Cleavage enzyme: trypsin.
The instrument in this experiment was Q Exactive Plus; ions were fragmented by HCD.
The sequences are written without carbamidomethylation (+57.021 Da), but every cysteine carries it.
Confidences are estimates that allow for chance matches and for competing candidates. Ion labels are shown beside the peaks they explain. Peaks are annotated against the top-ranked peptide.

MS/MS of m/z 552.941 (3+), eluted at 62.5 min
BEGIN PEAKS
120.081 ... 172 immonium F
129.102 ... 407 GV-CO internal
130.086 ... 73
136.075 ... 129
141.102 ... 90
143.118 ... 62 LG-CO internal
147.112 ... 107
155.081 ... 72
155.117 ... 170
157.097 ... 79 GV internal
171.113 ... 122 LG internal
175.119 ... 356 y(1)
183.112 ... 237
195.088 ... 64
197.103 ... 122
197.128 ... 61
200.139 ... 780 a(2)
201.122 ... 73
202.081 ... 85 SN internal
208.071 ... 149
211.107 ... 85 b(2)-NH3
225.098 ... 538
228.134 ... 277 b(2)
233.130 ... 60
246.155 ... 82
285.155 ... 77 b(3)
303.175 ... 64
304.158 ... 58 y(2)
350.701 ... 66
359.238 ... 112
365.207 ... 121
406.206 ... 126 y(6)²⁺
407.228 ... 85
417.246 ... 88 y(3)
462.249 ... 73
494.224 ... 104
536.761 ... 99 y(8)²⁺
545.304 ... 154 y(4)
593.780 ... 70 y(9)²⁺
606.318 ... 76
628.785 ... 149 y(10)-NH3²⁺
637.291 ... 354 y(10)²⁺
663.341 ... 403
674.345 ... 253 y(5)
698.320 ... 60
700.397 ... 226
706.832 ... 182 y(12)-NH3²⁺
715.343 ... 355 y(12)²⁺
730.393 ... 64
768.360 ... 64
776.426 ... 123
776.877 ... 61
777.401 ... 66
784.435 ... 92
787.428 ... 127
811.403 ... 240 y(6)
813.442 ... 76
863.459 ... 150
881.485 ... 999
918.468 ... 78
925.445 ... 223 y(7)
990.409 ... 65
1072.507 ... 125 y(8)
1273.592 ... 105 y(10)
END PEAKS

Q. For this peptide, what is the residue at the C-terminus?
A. Arginine, i.e. R.

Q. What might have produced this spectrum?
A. NLGVSNFNHEQLER
P(correct): 99%

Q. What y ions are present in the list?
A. y1, y2, y3, y4, y5, y6, y7, y8, y9, y10 and y12.